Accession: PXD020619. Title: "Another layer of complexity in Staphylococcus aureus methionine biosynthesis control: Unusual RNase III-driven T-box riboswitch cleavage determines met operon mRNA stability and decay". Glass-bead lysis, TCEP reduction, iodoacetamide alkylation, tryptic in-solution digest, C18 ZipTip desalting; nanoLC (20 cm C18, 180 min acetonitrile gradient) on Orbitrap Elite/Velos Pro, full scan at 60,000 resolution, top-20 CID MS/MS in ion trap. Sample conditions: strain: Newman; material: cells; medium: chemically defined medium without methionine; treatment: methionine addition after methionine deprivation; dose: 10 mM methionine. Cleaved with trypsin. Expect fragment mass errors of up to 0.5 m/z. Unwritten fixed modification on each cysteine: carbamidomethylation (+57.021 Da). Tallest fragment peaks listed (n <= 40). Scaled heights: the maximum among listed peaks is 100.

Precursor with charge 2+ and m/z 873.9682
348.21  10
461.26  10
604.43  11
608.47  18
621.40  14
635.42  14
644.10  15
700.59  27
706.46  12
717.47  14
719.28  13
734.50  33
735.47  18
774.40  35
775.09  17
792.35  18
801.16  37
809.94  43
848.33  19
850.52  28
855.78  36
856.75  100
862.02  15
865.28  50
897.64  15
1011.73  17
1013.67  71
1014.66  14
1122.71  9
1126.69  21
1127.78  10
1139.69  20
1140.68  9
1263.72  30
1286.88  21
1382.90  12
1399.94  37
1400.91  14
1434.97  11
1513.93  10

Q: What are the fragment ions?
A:
348.21  y3 +NSK
461.26  y4 +I
608.47  y5 +F
850.52  y7 +NQ
1013.67  y8 +Y
1126.69  y9 +I
1263.72  y10 +H
1434.97  y12 +GN
774.40  y13^2 +L
809.94  y14^2 +A
621.40  b6
734.50  b7 +I
897.64  b8 +Y
1011.73  b9 +N
1139.69  b10 +Q
1286.88  b11 +F
644.10  b11^2
1399.94  b12 +I
700.59  b12^2
1513.93  b13 +N
604.43  b6-17
717.47  b7-17
1122.71  b10-17
1382.90  b12-17
801.16  b14^2 or y14-18^2
865.28  parent-18^2
735.47  b7+i
1014.66  y8+i
1127.78  y9+i
1140.68  b10+i
1400.91  b12+i

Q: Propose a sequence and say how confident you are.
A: KALGNHIYNQFINSK
Assignment confidence: very high, 99%
Other contenders: none in contention